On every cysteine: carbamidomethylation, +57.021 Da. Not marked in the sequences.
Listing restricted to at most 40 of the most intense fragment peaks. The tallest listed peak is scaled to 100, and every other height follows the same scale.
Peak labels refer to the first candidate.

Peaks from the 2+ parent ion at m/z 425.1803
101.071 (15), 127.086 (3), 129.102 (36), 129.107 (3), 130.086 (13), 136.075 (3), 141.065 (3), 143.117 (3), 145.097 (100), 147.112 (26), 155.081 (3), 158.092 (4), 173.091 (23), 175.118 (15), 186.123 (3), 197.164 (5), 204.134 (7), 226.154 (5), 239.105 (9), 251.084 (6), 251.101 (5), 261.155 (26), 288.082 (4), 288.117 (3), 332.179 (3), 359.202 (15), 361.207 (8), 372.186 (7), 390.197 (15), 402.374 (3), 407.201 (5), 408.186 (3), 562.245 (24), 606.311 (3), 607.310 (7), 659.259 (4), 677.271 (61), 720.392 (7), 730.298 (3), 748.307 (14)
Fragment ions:
129.102  y1-H2O
130.086  y1-NH3
145.097  a2
147.112  y1
155.081  b2-H2O
173.091  b2
186.123  y2-H2O
204.134  y2
261.155  y3
288.082  DGD internal
288.117  b3
372.186  y4-H2O
390.197  y4
562.245  y6
659.259  y7-H2O
677.271  y7
730.298  y8-H2O
748.307  y8
Interpretation: TADGDEGGK
Match confidence: 0.90
PTMs: none
Molecular formula: C32H52N10O17
Calculated monoisotopic mass: 848.3512 Da
Precursor error: -6.0 ppm
Bond coverage: 7 of 8
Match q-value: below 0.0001

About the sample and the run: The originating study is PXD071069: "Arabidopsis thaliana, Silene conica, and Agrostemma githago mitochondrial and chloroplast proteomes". Sample conditions: organism: Arabidopsis thaliana; strain: Col-0; material: purified chloroplasts from rosette leaves; time: about 9 weeks after sowing; medium: potting mix, short day (10 h light); extract: PreOmics iST lysis, S-trap tryptic digest. Protease used: trypsin. The instrument was Q Exactive HF, and the fragmentation method was HCD.